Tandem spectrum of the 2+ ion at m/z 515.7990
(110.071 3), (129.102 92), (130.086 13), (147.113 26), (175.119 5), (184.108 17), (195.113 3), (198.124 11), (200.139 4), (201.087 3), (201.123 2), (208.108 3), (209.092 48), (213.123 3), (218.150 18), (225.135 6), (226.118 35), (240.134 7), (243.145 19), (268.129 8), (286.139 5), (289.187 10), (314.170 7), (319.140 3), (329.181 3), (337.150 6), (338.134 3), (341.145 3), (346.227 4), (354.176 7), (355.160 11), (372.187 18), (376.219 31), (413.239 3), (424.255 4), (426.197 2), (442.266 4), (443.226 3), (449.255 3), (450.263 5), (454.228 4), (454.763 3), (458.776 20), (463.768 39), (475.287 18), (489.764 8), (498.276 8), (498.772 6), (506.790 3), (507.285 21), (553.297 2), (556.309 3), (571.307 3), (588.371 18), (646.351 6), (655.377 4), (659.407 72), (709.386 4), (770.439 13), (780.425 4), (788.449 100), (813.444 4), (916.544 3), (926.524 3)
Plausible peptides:
1. NKEALVSAAK (99%)
Modified residues: none
Chemical formula: C44H79N13O15
Precursor mass error: +1.5 ppm
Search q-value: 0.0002
Protein match: Coiled-coil domain-containing protein 91 (CCDC91, Q7Z6B0)
Position in protein: 299-308
Taxon: Homo sapiens
What each peak is:
788.449 y8
129.102 y1-H2O
659.407 y7
226.118 b2-NH3
376.219 y4
147.113 y1
507.285 parent-NH3++
458.776 y9++
243.145 b2
218.150 y2
588.371 y6
475.287 y5
372.187 b3
130.086 y1-NH3
770.439 y8-H2O
355.160 b3-NH3
289.187 y3
354.176 b3-H2O
314.170 internal-EAL
225.135 b2-H2O
450.263 y9-NH3++
813.444 b8
442.266 internal-KEAL
655.377 b6
200.139 y2-H2O
443.226 b4
201.087 internal-EA
556.309 b5
916.544 y9
413.239 internal-EALV
506.790 parent-H2O++
329.181 internal-KEA
201.123 y2-NH3
426.197 b4-NH3

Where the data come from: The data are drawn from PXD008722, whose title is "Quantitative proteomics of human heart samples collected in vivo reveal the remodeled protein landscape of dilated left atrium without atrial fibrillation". Sample origin: Homo sapiens. Recorded for this sample: material: right atrium biopsy; clinical group: mitral valve regurgitation; fraction: 6. Proteins were digested with trypsin. Spectra were acquired by HCD fragmentation; the instrument was Q Exactive.